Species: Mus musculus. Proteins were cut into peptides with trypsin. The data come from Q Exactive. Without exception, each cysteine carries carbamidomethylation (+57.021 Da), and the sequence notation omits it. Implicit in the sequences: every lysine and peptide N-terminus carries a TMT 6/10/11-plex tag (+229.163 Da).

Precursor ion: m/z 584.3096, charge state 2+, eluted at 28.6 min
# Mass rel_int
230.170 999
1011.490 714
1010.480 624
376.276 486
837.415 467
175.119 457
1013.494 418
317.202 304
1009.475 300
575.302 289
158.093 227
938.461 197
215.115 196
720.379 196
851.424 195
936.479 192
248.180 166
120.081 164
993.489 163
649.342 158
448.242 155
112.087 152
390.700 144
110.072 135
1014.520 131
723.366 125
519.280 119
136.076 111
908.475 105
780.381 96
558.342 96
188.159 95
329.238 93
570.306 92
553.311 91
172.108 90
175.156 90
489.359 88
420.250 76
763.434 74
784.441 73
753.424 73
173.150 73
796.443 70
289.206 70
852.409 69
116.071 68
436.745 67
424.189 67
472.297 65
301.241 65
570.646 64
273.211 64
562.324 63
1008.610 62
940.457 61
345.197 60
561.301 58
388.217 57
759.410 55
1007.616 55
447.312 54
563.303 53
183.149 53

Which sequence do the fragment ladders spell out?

Precursor m/z 584.3096 at 2+ works out to 1166.605 Da neutral mass.

From the C-terminus, the y series, with water plus one proton (19.018) as its origin:
y1 175.119: +156.101 = R
y? 649.342: +474.223 = a gap that this step does not resolve
y? 720.379: +71.037 = A
y? 851.424: +131.045 = M
Final y -> MH+: 316.19 = S with the terminal +229.16

The b ions, taken from the N-terminus, build up from a proton (1.007):
b1 317.202: +316.195 = S with the terminal +229.16
b2 448.242: +131.040 = M
b3 519.280: +71.038 = A
b5 723.366: +204.086 = a gap that fits F + G (order open)
b? 837.415: +114.049 = a gap consistent with N, or G + G
b? 936.479: +99.064 = V
What is left from the last b ion to MH+ less water: 213.12 = a gap that fits G + R, or N + V (order open)

Across the two ladders, b 936.479 to the complement of y 175.119: 57.02 = G

Together the steps give SMA{204.086}{114.049}VGR, with each open stretch written as its mass.

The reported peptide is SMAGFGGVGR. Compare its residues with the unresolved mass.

The gap of 204.086 is GF, calculated 204.090.
The gap of 114.049 is GG, calculated 114.043.
The whole peptide comes to 1166.607 Da, against 1166.605 measured.

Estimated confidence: 99%
Marked peaks: 230.170 -> tag ion | 837.415 -> b7 | 175.119 -> y1 | 317.202 -> b1 | 575.302 -> parent-H2O++ | 158.093 -> y1-NH3 | 215.115 -> y2-NH3 | 720.379 -> y8 | 851.424 -> y9 | 936.479 -> b8 | 120.081 -> F immonium | 649.342 -> y7 | 448.242 -> b2 | 112.087 -> R-NH3 immonium | 723.366 -> b5 | 519.280 -> b3 | 420.250 -> a2 | 289.206 -> a1